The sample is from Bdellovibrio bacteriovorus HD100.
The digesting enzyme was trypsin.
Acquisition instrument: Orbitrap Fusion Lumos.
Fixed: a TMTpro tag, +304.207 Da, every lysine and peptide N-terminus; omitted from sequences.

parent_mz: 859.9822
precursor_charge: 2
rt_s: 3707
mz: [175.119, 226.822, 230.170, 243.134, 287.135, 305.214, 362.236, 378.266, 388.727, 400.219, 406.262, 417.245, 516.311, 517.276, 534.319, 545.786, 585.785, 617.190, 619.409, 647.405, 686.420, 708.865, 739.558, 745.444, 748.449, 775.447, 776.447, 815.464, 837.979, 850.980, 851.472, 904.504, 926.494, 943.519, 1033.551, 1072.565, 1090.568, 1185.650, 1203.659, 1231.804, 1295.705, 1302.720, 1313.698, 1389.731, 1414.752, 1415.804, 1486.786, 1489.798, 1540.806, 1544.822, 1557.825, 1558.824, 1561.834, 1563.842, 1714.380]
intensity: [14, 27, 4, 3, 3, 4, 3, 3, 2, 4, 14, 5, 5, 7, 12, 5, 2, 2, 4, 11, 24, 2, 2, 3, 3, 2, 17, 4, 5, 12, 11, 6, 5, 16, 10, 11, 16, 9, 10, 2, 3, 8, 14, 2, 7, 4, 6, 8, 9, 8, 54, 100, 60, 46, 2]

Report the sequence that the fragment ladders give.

The precursor ion at m/z 859.9822 carries charge 2+, so its neutral mass is 1717.950 Da.

We read the y series from the C-terminus, starting from water plus a proton (19.018):
y1 175.119: +156.101 = R
y3 417.245: +242.126 = a gap (could be E + L/I, in either order)
y4 516.311: +99.066 = V
y6 686.420: +170.109 = a gap (could be A + V, or G + L/I, in either order)
y7 815.464: +129.044 = E
y8 943.519: +128.055 = Q
y9 1072.565: +129.046 = E
y10 1185.650: +113.085 = L/I
y11 1313.698: +128.048 = Q
The whole peptide (MH+) lies 405.26 above the last y ion, matching T with the terminal +304.21

b series | from N-terminus | start H+ (1.007):
b1 406.262: +405.255 = T with the terminal +304.21
b2 534.319: +128.057 = Q
b3 647.405: +113.086 = L/I
b4 776.447: +129.042 = E
b5 904.504: +128.057 = Q
b6 1033.551: +129.047 = E
b7 1090.568: +57.017 = G
b8 1203.659: +113.091 = L/I
b9 1302.720: +99.061 = V
b10 1415.804: +113.084 = L/I
Beyond the last b ion, up to the whole peptide (MH+, less water): 285.14 = a gap (could be E + R, or V + W, in either order)

Joining the ladders at b 1415.804 and y 175.119: 129.04 = E

Match: TQLEQEGIVLER, calculated mass 1717.954 Da. The steps do not tell L from I, so the letters chosen there are not shown by the ladders.

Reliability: 99%
Ion assignments:
m/z 175.119: y1
m/z 243.134: internal LE
m/z 287.135: y2-17
m/z 305.214: cleaved tag
m/z 378.266: a1
m/z 400.219: y3-17
m/z 406.262: b1
m/z 417.245: y3
m/z 516.311: y4
m/z 534.319: b2
m/z 619.409: a3
m/z 647.405: b3
m/z 686.420: y6
m/z 748.449: a4
m/z 776.447: b4
m/z 815.464: y7
m/z 850.980: p-18(2+)
m/z 851.472: p-17(2+)
m/z 904.504: b5
m/z 926.494: y8-17
m/z 943.519: y8
m/z 1033.551: b6
m/z 1072.565: y9
m/z 1090.568: b7
m/z 1185.650: y10
m/z 1203.659: b8
m/z 1295.705: y11-18
m/z 1302.720: b9
m/z 1313.698: y11
m/z 1415.804: b10